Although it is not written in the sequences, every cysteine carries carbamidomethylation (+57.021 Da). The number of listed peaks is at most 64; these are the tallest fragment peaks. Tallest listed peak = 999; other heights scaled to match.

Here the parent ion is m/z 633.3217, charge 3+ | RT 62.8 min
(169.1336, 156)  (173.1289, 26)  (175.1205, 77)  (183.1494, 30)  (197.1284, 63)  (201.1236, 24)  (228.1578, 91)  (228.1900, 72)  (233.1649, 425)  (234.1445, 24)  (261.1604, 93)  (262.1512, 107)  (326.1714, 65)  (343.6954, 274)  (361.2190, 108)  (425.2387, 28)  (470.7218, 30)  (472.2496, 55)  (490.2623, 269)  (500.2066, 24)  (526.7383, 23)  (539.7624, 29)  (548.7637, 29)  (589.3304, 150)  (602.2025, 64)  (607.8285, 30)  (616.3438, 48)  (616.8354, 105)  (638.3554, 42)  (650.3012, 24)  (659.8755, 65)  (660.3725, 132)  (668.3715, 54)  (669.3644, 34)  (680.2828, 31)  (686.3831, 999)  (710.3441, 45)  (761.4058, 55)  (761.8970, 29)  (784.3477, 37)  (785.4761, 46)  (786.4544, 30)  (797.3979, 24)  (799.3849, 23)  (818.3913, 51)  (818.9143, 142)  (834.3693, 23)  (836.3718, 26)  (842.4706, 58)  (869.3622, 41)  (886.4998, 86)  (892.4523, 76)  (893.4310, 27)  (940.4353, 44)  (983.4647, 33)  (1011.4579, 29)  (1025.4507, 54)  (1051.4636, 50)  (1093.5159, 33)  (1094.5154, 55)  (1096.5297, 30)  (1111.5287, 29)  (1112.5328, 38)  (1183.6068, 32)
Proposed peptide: LFDSDPITVTVPVEVSR plus an aluminium ion in place of three protons (+23.958 Da), site not determined
ID confidence: good, 90%
Not ruled out: none
Source protein: Clusterin (CLU, P10909)
Protein positions: 409-425
Protein's organism: Homo sapiens
Measured neutral mass: 1896.943 Da
Peak labels:
- 169.1336: VP-CO internal
- 173.1289: TV-CO internal
- 175.1205: y1+
- 197.1284: VP internal
- 201.1236: TV internal
- 233.1649: a2+
- 261.1604: b2+
- 262.1512: y2+
- 326.1714: PVE internal
- 343.6954: y6++
- 361.2190: y3+
- 425.2387: VPVE internal
- 472.2496: y4-H2O+
- 490.2623: y4+
- 589.3304: y5+
- 602.2025: b5+
- 668.3715: y6-H2O+
- 686.3831: y6+
- 886.4998: y8+

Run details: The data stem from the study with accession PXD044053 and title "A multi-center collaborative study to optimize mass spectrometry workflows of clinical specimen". Organism of origin: Homo sapiens. Proteolytic enzyme: trypsin. Peptide fragmentation: HCD.